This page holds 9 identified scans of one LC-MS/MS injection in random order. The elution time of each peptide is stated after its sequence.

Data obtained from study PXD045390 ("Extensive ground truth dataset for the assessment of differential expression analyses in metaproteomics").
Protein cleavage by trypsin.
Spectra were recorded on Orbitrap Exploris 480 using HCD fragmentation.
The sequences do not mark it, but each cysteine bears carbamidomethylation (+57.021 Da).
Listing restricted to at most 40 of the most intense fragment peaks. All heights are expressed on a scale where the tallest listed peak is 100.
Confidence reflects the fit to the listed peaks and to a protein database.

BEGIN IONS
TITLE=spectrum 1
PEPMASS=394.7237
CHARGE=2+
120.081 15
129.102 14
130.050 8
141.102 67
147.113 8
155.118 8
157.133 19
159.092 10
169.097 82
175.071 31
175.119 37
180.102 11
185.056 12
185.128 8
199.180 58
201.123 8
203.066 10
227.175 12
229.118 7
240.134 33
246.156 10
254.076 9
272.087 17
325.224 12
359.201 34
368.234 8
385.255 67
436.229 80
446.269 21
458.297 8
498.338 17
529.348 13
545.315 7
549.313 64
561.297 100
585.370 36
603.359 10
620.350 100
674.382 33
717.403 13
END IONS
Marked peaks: y1 175.119 | y4 436.229 | y5 549.313 | y6 620.350 | y7 717.403 | y7++ 359.201 | b2 169.097 | b3 240.134 | a2 141.102 | internal AI-CO 157.133 | internal AI 185.128 | imm(F) 120.081
Best candidate: APAIGFGR
Reliability: 99%
RT: 58.0 min

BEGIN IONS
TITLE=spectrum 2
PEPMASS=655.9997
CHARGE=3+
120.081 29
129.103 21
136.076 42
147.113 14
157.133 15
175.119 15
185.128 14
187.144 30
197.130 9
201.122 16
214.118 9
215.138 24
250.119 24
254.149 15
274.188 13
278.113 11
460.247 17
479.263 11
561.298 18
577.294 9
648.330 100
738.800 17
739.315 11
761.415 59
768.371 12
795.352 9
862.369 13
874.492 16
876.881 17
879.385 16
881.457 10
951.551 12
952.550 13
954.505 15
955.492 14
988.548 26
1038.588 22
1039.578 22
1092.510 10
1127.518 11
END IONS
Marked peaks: y1 175.119 | y2 274.188 | y4 460.247 | y5 561.298 | y6 648.330 | y7 761.415 | y8 874.492 | y9 988.548 | b2 278.113 | b8 879.385 | a2 250.119 | internal IS 201.122 | internal VN 214.118 | imm(Y) 136.076
Best candidate: NYNTGSELVNLISTGEVR
Reliability: 99%
RT: 110.4 min

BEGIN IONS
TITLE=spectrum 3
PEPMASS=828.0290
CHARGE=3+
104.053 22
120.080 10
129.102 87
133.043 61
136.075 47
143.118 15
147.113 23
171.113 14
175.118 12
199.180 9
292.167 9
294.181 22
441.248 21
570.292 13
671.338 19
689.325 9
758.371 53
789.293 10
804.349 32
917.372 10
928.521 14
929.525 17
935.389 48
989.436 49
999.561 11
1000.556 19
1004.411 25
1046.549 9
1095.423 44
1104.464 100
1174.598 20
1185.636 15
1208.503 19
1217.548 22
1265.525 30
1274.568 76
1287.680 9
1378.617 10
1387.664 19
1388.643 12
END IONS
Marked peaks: y1 147.113 | y2 294.181 | y3 441.248 | y4 570.292 | y5 671.338 | y6 758.371 | y8 989.436 | y9 1104.464 | y10 1217.548 | y11 1274.568 | y12 1387.664 | b7 689.325 | b8 804.349 | b9 935.389 | b10 1095.423 | b11 1208.503 | b12 1265.525 | b13 1378.617 | y1-H2O 129.102 | b9-H2O 917.372 | internal LG-CO 143.118 | internal LG 171.113 | internal YK 292.167 | imm(M) 104.053 | imm(F) 120.080 | imm(C(cam)) 133.043 | imm(Y) 136.075
Best candidate: AGYKPGDDMCLGLDCASTEFFK
Reliability: 99%
RT: 106.3 min

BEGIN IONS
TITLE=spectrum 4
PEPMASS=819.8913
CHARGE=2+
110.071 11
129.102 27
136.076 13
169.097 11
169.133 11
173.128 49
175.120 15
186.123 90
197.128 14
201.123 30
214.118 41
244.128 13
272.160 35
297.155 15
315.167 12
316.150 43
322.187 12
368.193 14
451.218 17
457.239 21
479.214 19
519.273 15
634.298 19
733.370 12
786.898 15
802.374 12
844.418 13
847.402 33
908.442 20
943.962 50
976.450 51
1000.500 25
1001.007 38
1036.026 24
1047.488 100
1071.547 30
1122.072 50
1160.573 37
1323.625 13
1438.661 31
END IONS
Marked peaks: y1 175.120 | y4 519.273 | y5 634.298 | y6 733.370 | y7 847.402 | y8 976.450 | y9 1047.488 | y10 1160.573 | y11 1323.625 | y12 1438.661 | b2 201.123 | b3 316.150 | b4 479.214 | a2 173.128 | a4 451.218 | internal NV-CO 186.123 | internal NV 214.118 | imm(Y) 136.076
Best candidate: TVDYLAENVDCALR
Reliability: 99%
RT: 93.2 min

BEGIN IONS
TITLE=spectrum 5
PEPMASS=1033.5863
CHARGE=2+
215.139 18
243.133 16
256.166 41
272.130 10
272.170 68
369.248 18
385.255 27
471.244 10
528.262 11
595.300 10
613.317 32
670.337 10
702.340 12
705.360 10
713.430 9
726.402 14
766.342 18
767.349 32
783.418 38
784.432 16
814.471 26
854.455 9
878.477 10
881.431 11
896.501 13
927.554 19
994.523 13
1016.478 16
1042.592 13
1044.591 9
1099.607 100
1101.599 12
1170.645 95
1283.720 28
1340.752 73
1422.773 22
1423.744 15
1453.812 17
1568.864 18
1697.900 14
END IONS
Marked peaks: y2 272.170 | y3 385.255 | y7 713.430 | y8 814.471 | y9 927.554 | y10 1042.592 | y11 1099.607 | y12 1170.645 | y13 1283.720 | y14 1340.752 | y15 1453.812 | y16 1568.864 | y17 1697.900 | b3 256.166 | b4 369.248 | b6 613.317 | b7 726.402 | b8 783.418 | b9 896.501 | b6-H2O 595.300 | internal IT 215.139 | internal LE 243.133 | internal LLED 471.244
Best candidate: AALLEDLGLAGDITSAAVIPR
Reliability: 90%
RT: 124.7 min

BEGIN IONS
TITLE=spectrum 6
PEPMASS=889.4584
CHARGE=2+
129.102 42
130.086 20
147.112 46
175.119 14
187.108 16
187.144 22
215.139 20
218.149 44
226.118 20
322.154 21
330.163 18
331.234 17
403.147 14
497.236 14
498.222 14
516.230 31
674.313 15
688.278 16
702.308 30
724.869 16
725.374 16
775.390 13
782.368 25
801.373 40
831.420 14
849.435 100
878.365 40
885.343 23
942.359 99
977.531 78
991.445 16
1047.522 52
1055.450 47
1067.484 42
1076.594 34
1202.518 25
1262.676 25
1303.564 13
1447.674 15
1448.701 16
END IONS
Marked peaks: y1 147.112 | y2 218.149 | y3 331.234 | y7 849.435 | y8 977.531 | y9 1076.594 | y10 1262.676 | y12++ 724.869 | b2 215.139 | b3 330.163 | b5 516.230 | b6 702.308 | b7 801.373 | b12 1447.674 | y1-H2O 129.102 | y1-NH3 130.086 | y7-H2O 831.420 | b5-H2O 498.222 | a2 187.144 | a6 674.313 | internal TDAD 403.147 | y12++ iso1 725.374
Best candidate: LTDADWVKPYEELAK
Reliability: 99%
RT: 93.5 min

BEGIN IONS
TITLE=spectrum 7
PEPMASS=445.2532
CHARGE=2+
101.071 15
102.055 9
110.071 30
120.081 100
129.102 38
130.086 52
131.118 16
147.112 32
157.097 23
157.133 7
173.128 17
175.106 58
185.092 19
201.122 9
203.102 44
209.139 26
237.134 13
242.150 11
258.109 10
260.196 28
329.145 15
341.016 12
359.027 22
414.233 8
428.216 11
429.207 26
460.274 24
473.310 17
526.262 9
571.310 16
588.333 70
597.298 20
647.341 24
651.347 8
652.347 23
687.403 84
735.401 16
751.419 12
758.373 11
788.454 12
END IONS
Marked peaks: y1 147.112 | y2 260.196 | y5 473.310 | y6 588.333 | y7 687.403 | y8 788.454 | b2 203.102 | y1-H2O 129.102 | y1-NH3 130.086 | y6-NH3 571.310 | b2-H2O 185.092 | a2 175.106 | internal TV-CO 173.128 | internal TV 201.122 | internal DAA 258.109 | internal DAAA 329.145
Best candidate: TTVDAAALK
Reliability: 99%
Probably co-isolated: AKNDPAFQAELK (3+), giving b4 429.207 | y4 460.274 | b5 526.262 | b6 597.298 | y6 735.401
RT: 48.7 min

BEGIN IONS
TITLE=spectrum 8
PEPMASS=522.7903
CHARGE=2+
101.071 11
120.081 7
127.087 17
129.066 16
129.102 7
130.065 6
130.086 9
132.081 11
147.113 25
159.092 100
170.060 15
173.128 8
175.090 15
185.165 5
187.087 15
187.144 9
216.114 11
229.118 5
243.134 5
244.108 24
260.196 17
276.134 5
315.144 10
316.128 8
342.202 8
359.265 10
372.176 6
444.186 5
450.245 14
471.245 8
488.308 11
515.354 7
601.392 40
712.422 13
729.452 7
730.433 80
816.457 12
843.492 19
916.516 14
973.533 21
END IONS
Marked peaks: y1 147.113 | y2 260.196 | y3 359.265 | y4 488.308 | y5 601.392 | y6 730.433 | y7 916.516 | y8 973.533 | b2 129.066 | b3 315.144 | b4 444.186 | y1-H2O 129.102 | y1-NH3 130.086 | y6-H2O 712.422 | y7-NH3++ 450.245 | a2 101.071 | internal GW-CO 216.114 | internal EV 229.118 | internal EL 243.134 | internal GW 244.108 | internal WE 316.128 | internal LEV 342.202 | internal ELE 372.176 | internal ELEV 471.245 | imm(W) 159.092
Best candidate: AGWELEVIK
Reliability: 99%
RT: 91.2 min

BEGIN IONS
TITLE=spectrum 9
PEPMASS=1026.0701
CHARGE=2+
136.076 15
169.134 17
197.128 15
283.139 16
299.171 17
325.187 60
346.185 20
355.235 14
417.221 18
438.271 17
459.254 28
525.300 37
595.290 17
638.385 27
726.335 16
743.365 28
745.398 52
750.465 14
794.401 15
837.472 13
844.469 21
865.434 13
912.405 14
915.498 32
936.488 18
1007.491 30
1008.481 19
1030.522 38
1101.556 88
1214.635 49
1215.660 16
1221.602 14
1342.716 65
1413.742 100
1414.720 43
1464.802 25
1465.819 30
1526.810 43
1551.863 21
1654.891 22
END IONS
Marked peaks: y3 346.185 | y4 417.221 | y7 745.398 | y8 844.469 | y9 915.498 | y10 1030.522 | y11 1101.556 | y12 1214.635 | y13 1342.716 | y14 1413.742 | y15 1526.810 | y16 1654.891 | b5 525.300 | b6 638.385 | b8 837.472 | internal PV-CO 169.134 | internal PV 197.128 | internal PVQ 325.187 | internal PVQI 438.271
Best candidate: LSPVQIAQLADAVSQLAGNR
Reliability: 99%
RT: 126.0 min